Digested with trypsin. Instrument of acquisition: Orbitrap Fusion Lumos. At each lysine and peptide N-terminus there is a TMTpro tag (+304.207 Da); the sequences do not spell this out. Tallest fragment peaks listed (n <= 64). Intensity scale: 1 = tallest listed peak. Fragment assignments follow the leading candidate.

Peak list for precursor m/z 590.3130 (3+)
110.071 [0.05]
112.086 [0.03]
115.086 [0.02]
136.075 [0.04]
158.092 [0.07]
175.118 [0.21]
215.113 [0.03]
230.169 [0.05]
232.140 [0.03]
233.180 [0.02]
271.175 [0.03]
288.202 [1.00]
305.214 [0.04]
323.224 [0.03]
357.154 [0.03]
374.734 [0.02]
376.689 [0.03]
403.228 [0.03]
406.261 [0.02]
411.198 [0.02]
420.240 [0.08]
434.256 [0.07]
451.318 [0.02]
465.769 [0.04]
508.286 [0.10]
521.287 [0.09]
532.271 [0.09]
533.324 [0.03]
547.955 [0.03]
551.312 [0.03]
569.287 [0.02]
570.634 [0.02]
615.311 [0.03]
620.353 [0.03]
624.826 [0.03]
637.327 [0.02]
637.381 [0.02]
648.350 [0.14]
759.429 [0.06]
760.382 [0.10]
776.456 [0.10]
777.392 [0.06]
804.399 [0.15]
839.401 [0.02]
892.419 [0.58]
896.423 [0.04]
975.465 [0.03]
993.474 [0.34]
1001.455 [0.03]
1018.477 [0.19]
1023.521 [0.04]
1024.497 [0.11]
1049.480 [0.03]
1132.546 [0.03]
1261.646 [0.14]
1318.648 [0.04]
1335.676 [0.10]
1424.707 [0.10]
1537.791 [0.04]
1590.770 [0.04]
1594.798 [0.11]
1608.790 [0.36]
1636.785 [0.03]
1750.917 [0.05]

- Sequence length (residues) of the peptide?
  Number of residues: 12.

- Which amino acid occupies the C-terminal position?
  Residue: arginine (R).

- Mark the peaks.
  175.118 -> y_1 +R, 232.140 -> y_2 +G, 508.286 -> y_4 +YL, 637.327 -> y_5 +E, 839.401 -> y_6 +W(ox), 896.423 -> y_7 +G, 993.474 -> y_8 +P, 624.826 -> y_10^2 +VR, 1335.676 -> y_11 +S, 434.256 -> b_1 +E, 521.287 -> b_2 +S, 620.353 -> b_3 +V, 776.456 -> b_4 +R, 465.769 -> b_6^2 +PG, 1261.646 -> b_8 +W(ox)E, 1424.707 -> b_9 +Y, 1537.791 -> b_10 +L, 158.092 -> y_1-NH3, 215.113 -> y_2-NH3, 411.198 -> y_6-H2O^2, 975.465 -> y_8-H2O, 1132.546 -> y_9-NH3, 1318.648 -> y_11-NH3, 759.429 -> b_4-NH3, 406.261 -> a_1, 357.154 -> int PGW(ox), 112.086 -> imm. R-NH3, 136.075 -> imm. Y, 305.214 -> tag ion

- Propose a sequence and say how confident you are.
  ESVRPGW(ox)EYLGR
Chance of being right: 90%
Competing matches: -